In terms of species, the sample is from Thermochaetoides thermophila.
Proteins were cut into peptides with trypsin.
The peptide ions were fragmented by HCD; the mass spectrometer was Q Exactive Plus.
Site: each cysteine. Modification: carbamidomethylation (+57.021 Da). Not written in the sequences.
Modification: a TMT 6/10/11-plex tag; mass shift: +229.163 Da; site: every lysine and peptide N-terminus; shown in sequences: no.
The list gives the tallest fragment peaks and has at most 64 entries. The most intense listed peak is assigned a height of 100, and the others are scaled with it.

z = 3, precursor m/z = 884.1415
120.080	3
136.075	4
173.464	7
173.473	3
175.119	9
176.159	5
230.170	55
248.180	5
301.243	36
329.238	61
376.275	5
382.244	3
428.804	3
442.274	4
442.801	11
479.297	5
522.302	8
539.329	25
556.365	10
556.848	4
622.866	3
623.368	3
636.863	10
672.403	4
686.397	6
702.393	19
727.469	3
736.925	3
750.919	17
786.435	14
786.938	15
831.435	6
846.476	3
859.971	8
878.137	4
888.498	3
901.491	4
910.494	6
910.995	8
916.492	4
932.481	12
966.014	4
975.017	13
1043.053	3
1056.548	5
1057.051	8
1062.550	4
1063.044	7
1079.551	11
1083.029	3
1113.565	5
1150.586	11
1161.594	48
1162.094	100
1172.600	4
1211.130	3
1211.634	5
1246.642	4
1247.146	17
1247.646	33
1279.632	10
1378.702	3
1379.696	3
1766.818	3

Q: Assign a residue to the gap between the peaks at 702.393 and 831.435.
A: A residue mass of 129.043, that of glutamate (E), matches the observed gap of 129.042.

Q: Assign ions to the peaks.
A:
  175.119 y1 +R
  442.274 y4 +PLG
  539.329 y5 +P
  702.393 y6 +Y
  831.435 y7 +E
  932.481 y8 +T
  1079.551 y9 +F
  1150.586 y10 +A
  1279.632 y11 +E
  1378.702 y12 +V
  1766.818 y15 +PMC
  1062.550 y16^2 +K
  1161.594 y18^2 +PT
  329.238 b1 +V
  442.801 b4^2 +PTK
  556.848 b6^2 +PM
  636.863 b7^2 +C
  686.397 b8^2 +V
  750.919 b9^2 +E
  786.435 b10^2 +A
  859.971 b11^2 +F
  910.494 b12^2 +T
  975.017 b13^2 +E
  1056.548 b14^2 +Y
  522.302 y5-NH3
  901.491 b12-H2O^2
  966.014 b13-H2O^2
  301.243 a1
  878.137 p-H2O^3
  556.365 PTK internal
  120.080 imm F
  136.075 imm Y
  230.170 intact tag
  786.938 b10^2 iso1
  910.995 b12^2 iso1
  1057.051 b14^2 iso1
  1063.044 y16^2 iso1
  1162.094 y18^2 iso1
  1379.696 y12 iso1

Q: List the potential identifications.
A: VPTKPMCVEAFTEYPPLGR - 99%

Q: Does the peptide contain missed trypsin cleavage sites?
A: The peptide contains none.

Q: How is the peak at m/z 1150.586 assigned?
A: Ion: y10. m/z: 1150.586. Corresponds to the last 10 residues (AFTEYPPLGR), charge 1+.

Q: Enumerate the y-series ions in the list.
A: y1, y4, y5, y6, y7, y8, y9, y10, y11, y12, y15, y16 and y18.